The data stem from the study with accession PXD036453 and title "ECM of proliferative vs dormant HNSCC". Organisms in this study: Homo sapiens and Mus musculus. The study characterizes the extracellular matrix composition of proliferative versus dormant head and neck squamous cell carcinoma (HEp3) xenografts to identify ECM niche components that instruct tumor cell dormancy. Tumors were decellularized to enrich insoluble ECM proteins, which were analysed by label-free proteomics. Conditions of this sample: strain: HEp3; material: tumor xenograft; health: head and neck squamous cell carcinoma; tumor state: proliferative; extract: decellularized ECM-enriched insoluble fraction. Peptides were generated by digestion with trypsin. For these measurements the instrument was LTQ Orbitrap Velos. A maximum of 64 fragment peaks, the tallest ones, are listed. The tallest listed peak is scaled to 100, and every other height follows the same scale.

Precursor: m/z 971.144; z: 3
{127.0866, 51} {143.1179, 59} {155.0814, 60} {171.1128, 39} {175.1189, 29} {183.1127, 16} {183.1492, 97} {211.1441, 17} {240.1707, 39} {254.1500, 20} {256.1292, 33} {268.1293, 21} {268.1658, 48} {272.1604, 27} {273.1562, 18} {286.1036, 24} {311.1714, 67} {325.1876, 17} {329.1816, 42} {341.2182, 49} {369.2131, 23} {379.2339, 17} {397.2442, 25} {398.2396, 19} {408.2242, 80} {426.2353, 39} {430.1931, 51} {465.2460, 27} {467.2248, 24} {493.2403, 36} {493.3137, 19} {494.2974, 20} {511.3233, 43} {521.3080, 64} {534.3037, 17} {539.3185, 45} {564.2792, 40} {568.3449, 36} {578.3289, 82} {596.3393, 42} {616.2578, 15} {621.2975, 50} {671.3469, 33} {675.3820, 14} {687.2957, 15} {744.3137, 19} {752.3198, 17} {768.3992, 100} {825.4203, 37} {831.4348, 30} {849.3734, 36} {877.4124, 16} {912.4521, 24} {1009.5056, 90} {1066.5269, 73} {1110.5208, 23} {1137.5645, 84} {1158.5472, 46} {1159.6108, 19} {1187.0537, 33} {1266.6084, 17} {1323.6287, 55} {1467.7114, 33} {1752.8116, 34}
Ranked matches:
- GLTGPIGPP[Oxidation]GP[Oxidation]AGAP[Oxidation]GDKGEAGPSGPP[Oxidation]GPTGAR [0.50]
- GLTGPIGP[Oxidation]P[Oxidation]GPAGAP[Oxidation]GDKGEAGPSGPP[Oxidation]GPTGAR [0.15]
- another sequence or form [0.35]
These differ only in where the modification sits.
Observed mass: 2910.410 Da
Annotated peaks (best match): 768.3992 = y8, 183.1492 = internal PI-28, 1009.5056 = y11, 1137.5645 = y13, 578.3289 = b7-18, 408.2242 = b5-18, 1066.5269 = y12, 311.1714 = b4-18, 521.3080 = b6-18, 155.0814 = internal GP, 143.1179 = a2, 1323.6287 = y15, 127.0866 = internal GP-28, 430.1931 = internal DKGE, 268.1658 = internal GPI, 1158.5472 = y26^2+, 539.3185 = b6, 511.3233 = a6, 596.3393 = b7, 329.1816 = b4, 171.1128 = b2, 426.2353 = b5, 825.4203 = y9, 568.3449 = a7, 1187.0537 = y27^2+, 671.3469 = y7, 256.1292 = internal TGP, 175.1189 = y1, 272.1604 = b3, 912.4521 = y10, 286.1036 = internal P[Oxidation]GD, 369.2131 = internal LTGP, 268.1293 = internal GPP[Oxidation], 254.1500 = b3-18, 398.2396 = a5, 325.1876 = internal GPIG, 211.1441 = internal PI, 1266.6084 = y14, 675.3820 = b8-18